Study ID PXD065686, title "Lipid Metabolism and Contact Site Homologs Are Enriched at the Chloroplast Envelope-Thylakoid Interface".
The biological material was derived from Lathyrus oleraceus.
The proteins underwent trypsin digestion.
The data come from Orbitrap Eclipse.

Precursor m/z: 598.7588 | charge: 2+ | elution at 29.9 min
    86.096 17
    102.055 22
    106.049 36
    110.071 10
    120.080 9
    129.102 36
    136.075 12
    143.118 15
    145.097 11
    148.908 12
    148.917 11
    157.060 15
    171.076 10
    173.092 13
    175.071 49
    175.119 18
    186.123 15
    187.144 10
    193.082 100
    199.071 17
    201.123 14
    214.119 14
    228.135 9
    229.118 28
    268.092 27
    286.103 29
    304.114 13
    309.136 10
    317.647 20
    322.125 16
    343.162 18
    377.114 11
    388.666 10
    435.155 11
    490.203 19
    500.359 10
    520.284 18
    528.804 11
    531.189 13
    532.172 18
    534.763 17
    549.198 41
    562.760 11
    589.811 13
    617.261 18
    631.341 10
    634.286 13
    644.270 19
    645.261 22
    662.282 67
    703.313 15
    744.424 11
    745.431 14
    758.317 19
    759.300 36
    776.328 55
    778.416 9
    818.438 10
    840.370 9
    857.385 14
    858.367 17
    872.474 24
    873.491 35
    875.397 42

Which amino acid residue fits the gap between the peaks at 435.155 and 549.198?
The spacing of 114.043 matches asparagine (N), whose residue mass is 114.043.

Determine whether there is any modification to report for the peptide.
Yes: oxidation on M3.

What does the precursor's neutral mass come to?
1195.503 Da, the result of (m/z minus 1.00728) times 2.

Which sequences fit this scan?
{"ATM[+15.9949]DNINVESS": 0.99}

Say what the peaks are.
193.082 y2, 662.282 b6, 776.328 b7, 175.071 y2-H2O, 875.397 b8, 549.198 b5, 106.049 y1, 759.300 b7-NH3, 229.118 internal VE, 102.055 imm. E, 645.261 b6-NH3, 644.270 b6-H2O, 758.317 b7-H2O, 532.172 b5-NH3, 343.162 internal DNI, 858.367 b8-NH3, 86.096 imm. L/I, 322.125 y3, 186.123 internal NV-CO, 214.119 internal NV, 857.385 b8-H2O, 201.123 internal VE-CO, 531.189 b5-H2O, 634.286 a6, 173.092 b2, 304.114 y3-H2O, 377.114 internal M[+15.9949]DN, 145.097 a2, 435.155 b4, 228.135 internal NI

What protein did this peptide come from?
50S ribosomal protein L21, chloroplastic (KIW84_065065, A0A9D4WEE1, Pisum sativum), residues 207 to 217.

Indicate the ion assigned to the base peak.
The ion y2 accounts for m/z 193.082: the last 2 residues (SS), charge 1+.

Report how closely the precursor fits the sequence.
Taking 598.7586 as the calculated m/z, the error equals +0.3 ppm.

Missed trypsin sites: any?
There are none.